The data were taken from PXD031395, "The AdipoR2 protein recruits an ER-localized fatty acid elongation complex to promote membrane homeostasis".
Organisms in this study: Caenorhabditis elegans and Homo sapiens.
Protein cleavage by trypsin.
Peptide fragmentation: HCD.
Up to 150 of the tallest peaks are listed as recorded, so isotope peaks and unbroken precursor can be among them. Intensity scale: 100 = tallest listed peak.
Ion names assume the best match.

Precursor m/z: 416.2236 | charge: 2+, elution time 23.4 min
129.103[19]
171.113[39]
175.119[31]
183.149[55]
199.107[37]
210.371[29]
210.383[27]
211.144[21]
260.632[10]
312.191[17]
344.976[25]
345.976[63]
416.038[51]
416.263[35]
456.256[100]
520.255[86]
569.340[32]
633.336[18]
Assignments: 175.119 = y1, 520.255 = y4, 260.632 = y4++, 633.336 = y5, 199.107 = b2, 312.191 = b3, 456.256 = y4-CH4SO, 569.340 = y5-CH4SO, 171.113 = a2
Shortlist:
* TPLPTM[+15.9949]R (high)
Mods: oxidation on M6
Formula: C35H62N10O11S
Error: +0.7 ppm
Matched intensity: 53%
Bonds covered: 3 of 6
Source protein: Dihydropyrimidine dehydrogenase [NADP(+)] (dpyd-1, Q18164)
Location: 340-346
Neutral mass: 830.433 Da
Order taken from the database: T1-P2, P4-M6